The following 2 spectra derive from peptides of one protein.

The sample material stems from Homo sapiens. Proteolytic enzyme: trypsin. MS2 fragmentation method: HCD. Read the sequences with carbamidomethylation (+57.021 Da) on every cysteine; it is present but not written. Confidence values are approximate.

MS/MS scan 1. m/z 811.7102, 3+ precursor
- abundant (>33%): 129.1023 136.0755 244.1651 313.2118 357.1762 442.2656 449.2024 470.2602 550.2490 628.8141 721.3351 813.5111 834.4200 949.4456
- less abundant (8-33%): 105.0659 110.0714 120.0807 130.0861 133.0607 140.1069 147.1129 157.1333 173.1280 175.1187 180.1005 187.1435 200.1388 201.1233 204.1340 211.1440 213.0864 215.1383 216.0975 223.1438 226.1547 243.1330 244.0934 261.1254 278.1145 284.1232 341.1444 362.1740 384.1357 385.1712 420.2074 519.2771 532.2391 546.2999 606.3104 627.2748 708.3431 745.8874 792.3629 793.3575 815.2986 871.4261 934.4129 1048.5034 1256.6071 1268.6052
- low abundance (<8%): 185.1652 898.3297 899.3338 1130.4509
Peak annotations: 129.1023 y1-H2O, 130.0861 y1-NH3, 147.1129 y1, 204.1340 y2, 215.1383 a2, 243.1330 b2, 357.1762 b3, 420.2074 y4, 442.2656 a4, 470.2602 b4, 519.2771 y5, 606.3104 y6, 721.3351 y7, 834.4200 y8, 949.4456 y9
Best candidate: LENLPDTEDQETVDIN(deam)SVSEGK
Assignment confidence: high, 99%
Other contenders: none in contention

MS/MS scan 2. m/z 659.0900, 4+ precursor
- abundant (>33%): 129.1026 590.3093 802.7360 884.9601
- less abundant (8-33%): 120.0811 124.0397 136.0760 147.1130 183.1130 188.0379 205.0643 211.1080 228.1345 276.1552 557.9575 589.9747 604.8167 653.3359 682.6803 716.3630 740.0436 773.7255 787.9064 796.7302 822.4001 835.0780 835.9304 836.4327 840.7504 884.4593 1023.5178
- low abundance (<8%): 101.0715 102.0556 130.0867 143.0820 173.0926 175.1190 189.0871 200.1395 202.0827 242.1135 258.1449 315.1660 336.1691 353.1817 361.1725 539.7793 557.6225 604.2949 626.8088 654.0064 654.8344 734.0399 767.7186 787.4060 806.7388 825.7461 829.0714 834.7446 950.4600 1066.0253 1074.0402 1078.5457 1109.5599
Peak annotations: 101.0715 Imm-Q, 102.0556 Imm-E, 120.0811 Imm-F, 129.1026 y1-H2O, 130.0867 y1-NH3, 147.1130 y1, 200.1395 a2, 211.1080 b2-NH3, 228.1345 b2, 258.1449 y2-H2O, 276.1552 y2, 315.1660 b3, 361.1725 internal-STAT, 539.7793 y9++, 604.2949 y5, 654.8344 parent-NH3++++, 682.6803 y17+++, 716.3630 y18+++, 740.0436 y19+++, 773.7255 y20+++, 802.7360 y21+++, 822.4001 y7, 840.7504 y22+++, 950.4600 y8, 1023.5178 y17++, 1074.0402 y18++, 1078.5457 y9, 1109.5599 y19++
Best candidate: INSTATPDQDRDKIKQFAAQEEK
Assignment confidence: fairly high, 90%
Other contenders: none in contention

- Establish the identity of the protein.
  STE20-like serine/threonine-protein kinase (SLK, Q9H2G2).

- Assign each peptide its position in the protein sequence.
  LENLPDTEDQETVDINSVSEGK (430-451), INSTATPDQDRDKIKQFAAQEEK (1092-1114).

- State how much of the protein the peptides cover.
  4%, that is 45 of 1235 residues.